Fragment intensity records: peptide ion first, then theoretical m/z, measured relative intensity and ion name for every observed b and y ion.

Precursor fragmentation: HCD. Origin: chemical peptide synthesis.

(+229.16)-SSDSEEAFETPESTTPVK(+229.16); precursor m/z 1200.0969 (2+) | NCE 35
317.202 (11%) = b1
376.276 (64%) = y1
404.234 (6%) = b2
475.344 (3%) = y2
519.261 (54%) = b3
572.397 (100%) = y3
606.293 (7%) = b4
673.445 (17%) = y4
735.336 (15%) = b5
774.492 (6%) = y5
861.524 (11%) = y6
864.378 (22%) = b6
935.416 (21%) = b7
990.567 (2%) = y7
1082.484 (13%) = b8
1087.620 (26%) = y8
1188.667 (9%) = y9
1211.526 (17%) = b9
1312.574 (14%) = b10
1317.710 (4%) = y10
1464.778 (2%) = y11
1538.670 (1%) = b12

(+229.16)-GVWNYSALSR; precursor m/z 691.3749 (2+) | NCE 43
175.119 (97%) = y1
262.151 (17%) = y2
287.192 (100%) = b1
375.235 (10%) = y3
386.260 (91%) = b2
446.272 (12%) = y4
533.304 (13%) = y5
572.339 (37%) = b3
686.382 (80%) = b4
696.367 (11%) = y6
810.410 (9%) = y7
849.446 (16%) = b5
936.478 (18%) = b6
996.490 (10%) = y8
1007.515 (6%) = b7
1095.558 (2%) = y9
1207.631 (6%) = b9

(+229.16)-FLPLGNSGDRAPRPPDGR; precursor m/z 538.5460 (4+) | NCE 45
175.119 (20%) = y1
232.140 (84%) = y2
271.140 (3%) = y5^2+
341.193 (6%) = y9^3+
347.167 (3%) = y3
377.239 (68%) = b1
397.717 (4%) = y7^2+
433.236 (7%) = y8^2+
444.220 (9%) = y4
484.575 (1%) = y14^3+
490.323 (100%) = b2
511.286 (2%) = y9^2+
541.273 (24%) = y5
554.620 (4%) = y16^3+
587.375 (2%) = b3
640.681 (1%) = b16^3+
643.856 (3%) = b10^2+
700.460 (4%) = b4
726.359 (1%) = y14^2+
727.901 (1%) = b12^2+
757.481 (5%) = b5
794.427 (1%) = y7
831.427 (2%) = y16^2+
871.524 (1%) = b6

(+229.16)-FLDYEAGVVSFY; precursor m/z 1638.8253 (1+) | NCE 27
490.323 (7%) = b2
605.350 (29%) = b3
768.413 (17%) = b4
897.456 (44%) = b5
968.493 (39%) = b6
1025.514 (33%) = b7
1124.583 (91%) = b8
1223.651 (100%) = b9
1310.683 (39%) = b10
1457.751 (24%) = b11

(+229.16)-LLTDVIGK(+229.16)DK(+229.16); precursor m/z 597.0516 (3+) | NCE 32
343.254 (39%) = b1
376.276 (49%) = y1
424.784 (6%) = y3^2+
453.295 (25%) = y4^2+
456.338 (18%) = b2
491.303 (10%) = y2
509.837 (15%) = y5^2+
557.386 (7%) = b3
559.371 (100%) = y6^2+
616.884 (16%) = y7^2+
649.926 (12%) = b8^2+
667.408 (38%) = y8^2+
672.413 (60%) = b4
707.440 (57%) = b9^2+
723.950 (60%) = y9^2+
771.481 (19%) = b5
884.565 (11%) = b6
905.582 (17%) = y4
941.587 (3%) = b7
1018.666 (4%) = y5
1232.761 (3%) = y7

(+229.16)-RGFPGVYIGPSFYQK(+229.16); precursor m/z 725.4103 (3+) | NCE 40
222.150 (2%) = b2^2+
295.684 (5%) = b3^2+
334.202 (1%) = y3^2+
344.211 (3%) = b4^2+
372.721 (41%) = b5^2+
376.276 (100%) = y1
386.271 (17%) = b1
422.256 (59%) = b6^2+
443.293 (5%) = b2
499.779 (3%) = y6^2+
503.787 (71%) = b7^2+
560.329 (12%) = b8^2+
588.840 (18%) = b9^2+
590.361 (13%) = b3
637.366 (2%) = b10^2+
667.398 (86%) = y3
680.882 (3%) = b11^2+
687.414 (3%) = b4
744.435 (49%) = b5
814.466 (35%) = y4
843.504 (59%) = b6
901.498 (37%) = y5
998.551 (25%) = y6
1006.567 (53%) = b7
1055.572 (39%) = y7
1119.651 (9%) = b8
1168.656 (7%) = y8
1176.673 (18%) = b9
1360.757 (2%) = b11

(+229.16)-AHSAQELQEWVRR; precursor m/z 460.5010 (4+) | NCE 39
175.119 (56%) = y1
215.648 (1%) = y3^2+
219.637 (100%) = b2^2+
263.153 (53%) = b3^2+
298.671 (12%) = b4^2+
301.207 (75%) = b1
308.688 (21%) = y4^2+
331.220 (4%) = y2
362.701 (16%) = b5^2+
373.209 (7%) = y5^2+
427.222 (16%) = b6^2+
430.288 (4%) = y3
437.238 (16%) = y6^2+
438.266 (64%) = b2
483.764 (3%) = b7^2+
493.780 (36%) = y7^2+
525.298 (15%) = b3
558.301 (28%) = y8^2+
596.335 (11%) = b4
616.368 (4%) = y4
622.331 (23%) = y9^2+
657.849 (16%) = y10^2+
701.365 (9%) = y11^2+
724.394 (2%) = b5
745.410 (2%) = y5
853.437 (2%) = b6
873.469 (2%) = y6
986.553 (1%) = y7